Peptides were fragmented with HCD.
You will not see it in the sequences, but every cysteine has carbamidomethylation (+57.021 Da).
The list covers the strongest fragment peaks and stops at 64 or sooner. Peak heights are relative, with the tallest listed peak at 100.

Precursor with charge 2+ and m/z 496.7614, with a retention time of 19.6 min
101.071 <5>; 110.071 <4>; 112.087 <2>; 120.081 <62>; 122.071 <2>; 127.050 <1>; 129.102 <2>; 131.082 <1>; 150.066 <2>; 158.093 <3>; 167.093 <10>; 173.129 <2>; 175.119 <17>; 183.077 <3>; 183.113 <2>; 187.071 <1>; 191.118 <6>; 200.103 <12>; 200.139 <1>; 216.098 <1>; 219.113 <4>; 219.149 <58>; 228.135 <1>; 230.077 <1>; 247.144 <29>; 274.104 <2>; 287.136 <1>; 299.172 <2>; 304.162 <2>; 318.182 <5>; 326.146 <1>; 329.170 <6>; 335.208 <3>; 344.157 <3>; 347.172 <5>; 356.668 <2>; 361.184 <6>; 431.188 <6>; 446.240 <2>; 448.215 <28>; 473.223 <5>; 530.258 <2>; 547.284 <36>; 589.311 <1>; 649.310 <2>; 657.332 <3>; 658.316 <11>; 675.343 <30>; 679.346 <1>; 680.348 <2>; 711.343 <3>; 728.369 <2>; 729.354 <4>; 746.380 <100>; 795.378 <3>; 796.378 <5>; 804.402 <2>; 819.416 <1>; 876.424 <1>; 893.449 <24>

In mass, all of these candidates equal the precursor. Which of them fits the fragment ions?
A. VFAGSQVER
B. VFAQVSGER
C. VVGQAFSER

B fits best. Matched b and y ions by option: 7 for A, 11 for B and 3 for C.

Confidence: near certain
Matched peaks: 101.071 (immonium Q), 112.087 (immonium R-NH3), 120.081 (immonium F), 158.093 (y1-NH3), 175.119 (y1), 187.071 (internal-GE), 191.118 (internal-FA-CO), 200.103 (internal-AQ), 200.139 (internal-QV-CO), 216.098 (y4-NH3++), 219.113 (internal-FA), 219.149 (a2), 228.135 (internal-QV), 247.144 (b2), 274.104 (internal-SGE), 287.136 (y2-NH3), 299.172 (internal-AQV), 304.162 (y2), 318.182 (b3), 329.170 (y6-H2O++), 344.157 (y3-NH3), 347.172 (internal-FAQ), 361.184 (y3), 431.188 (y4-NH3), 446.240 (b4), 448.215 (y4), 530.258 (y5-NH3), 547.284 (y5), 657.332 (y6-H2O), 658.316 (y6-NH3), 675.343 (y6), 728.369 (y7-H2O), 729.354 (y7-NH3), 746.380 (y7), 876.424 (y8-NH3), 893.449 (y8)